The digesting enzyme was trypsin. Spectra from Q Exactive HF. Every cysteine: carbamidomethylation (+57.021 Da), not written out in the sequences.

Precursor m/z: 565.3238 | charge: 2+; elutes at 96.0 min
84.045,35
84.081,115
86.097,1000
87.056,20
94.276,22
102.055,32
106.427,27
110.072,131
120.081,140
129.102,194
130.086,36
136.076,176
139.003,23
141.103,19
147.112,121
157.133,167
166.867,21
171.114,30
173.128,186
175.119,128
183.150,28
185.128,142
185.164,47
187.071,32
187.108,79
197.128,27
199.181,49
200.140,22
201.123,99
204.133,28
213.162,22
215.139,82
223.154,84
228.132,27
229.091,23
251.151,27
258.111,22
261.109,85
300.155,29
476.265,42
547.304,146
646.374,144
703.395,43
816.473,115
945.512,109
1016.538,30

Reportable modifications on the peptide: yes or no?
Modifications to report: none.

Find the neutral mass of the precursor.
Evaluating 2 × (m/z − 1.00728) gives 1128.633 Da.

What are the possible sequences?
IAEGLVAMAVR [almost certain, 99%]

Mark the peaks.
Imm-E-H2O = 84.045, Imm-L/I = 86.097, Imm-E = 102.055, a2 = 157.133, internal-GL = 171.114, y1 = 175.119, b2 = 185.128, internal-EG = 187.071, internal-AEG = 258.111, internal-EGL = 300.155, y4 = 476.265, y5 = 547.304, y6 = 646.374, y8 = 816.473, y9 = 945.512, y10 = 1016.538